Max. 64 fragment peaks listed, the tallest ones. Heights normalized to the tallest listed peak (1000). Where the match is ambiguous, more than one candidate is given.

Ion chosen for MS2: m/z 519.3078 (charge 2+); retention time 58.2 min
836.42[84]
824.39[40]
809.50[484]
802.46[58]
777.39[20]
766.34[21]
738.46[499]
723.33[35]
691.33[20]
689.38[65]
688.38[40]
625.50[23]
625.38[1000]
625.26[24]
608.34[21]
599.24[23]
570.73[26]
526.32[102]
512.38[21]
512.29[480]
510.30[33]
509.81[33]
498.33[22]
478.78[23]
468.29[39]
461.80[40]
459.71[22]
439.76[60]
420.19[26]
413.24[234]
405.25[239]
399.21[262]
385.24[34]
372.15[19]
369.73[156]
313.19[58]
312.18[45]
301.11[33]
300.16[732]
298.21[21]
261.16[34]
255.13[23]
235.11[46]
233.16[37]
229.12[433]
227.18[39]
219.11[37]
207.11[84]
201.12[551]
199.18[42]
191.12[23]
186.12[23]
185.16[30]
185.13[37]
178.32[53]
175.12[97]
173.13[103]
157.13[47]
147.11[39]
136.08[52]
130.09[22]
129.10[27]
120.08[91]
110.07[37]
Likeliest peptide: DLAILISHR, 0.99
Modified residues: none; Share of listed intensity explained: 79%; Observed mass: 1036.601 Da
Interpreted peaks: 110.07 imm(H), 157.13 internal LA-CO, 175.12 y1, 185.13 internal LA, 199.18 internal IL-CO, 201.12 a2, 227.18 internal IL, 229.12 b2, 298.21 internal LAI, 300.16 b3, 312.18 y2, 313.19 y5++, 369.73 y6++, 385.24 a4, 399.21 y3, 405.25 y7++, 413.24 b4, 461.80 y8++, 498.33 a5, 510.30 precursor-H2O++, 512.29 y4, 526.32 b5, 625.38 y5, 738.46 y6, 809.50 y7

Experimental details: Species listed for the study: Yarrowia lipolytica and Rhodotorula toruloides. Experimental condition: strain: IFO0880; material: cells; method: label-free data-dependent acquisition, Orbitrap Fusion Lumos. Cleaved with trypsin. Fragmentation was done with HCD.